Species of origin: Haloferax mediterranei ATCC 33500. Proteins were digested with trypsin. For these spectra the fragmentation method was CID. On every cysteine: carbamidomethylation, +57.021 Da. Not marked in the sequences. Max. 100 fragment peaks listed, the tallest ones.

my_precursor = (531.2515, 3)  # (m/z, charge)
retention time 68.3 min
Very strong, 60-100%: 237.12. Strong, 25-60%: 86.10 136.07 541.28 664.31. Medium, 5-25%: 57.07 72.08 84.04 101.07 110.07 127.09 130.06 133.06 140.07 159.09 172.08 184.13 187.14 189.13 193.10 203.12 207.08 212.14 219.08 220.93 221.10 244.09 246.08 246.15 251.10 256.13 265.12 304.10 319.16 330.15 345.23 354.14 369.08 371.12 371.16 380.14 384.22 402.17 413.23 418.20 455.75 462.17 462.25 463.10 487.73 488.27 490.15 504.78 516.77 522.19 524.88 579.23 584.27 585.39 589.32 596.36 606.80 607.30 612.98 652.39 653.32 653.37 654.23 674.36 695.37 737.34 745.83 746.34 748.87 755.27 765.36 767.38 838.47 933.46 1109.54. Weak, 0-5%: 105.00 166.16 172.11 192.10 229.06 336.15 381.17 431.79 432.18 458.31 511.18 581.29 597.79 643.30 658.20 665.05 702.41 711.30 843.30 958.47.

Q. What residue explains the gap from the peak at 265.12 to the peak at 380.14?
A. That is a gap of 115.02, so it matches aspartate (D) (residue mass 115.03).

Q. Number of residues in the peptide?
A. It contains 14 residues.

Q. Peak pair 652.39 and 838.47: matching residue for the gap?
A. The interval measures 186.08 and matches tryptophan (W), residue mass 186.08.

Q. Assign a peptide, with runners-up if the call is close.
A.
* TYDMGDAWGHLAVR, 99%

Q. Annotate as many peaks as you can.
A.
mz,ion
345.23,y(3) +AVR
458.31,y(4) +L
652.39,y(6) +GH
838.47,y(7) +W
541.28,y(10)^2 +GDA
606.80,y(11)^2 +M
664.31,y(12)^2 +D
265.12,b(2) +TY
380.14,b(3) +D
511.18,b(4) +M
597.79,y(11)-18^2
737.34,y(13)-17^2
237.12,a(2)
304.10,int DMG
381.17,int WGH
72.08,immonium V
86.10,immonium L/I
110.07,immonium H
136.07,immonium Y
159.09,immonium W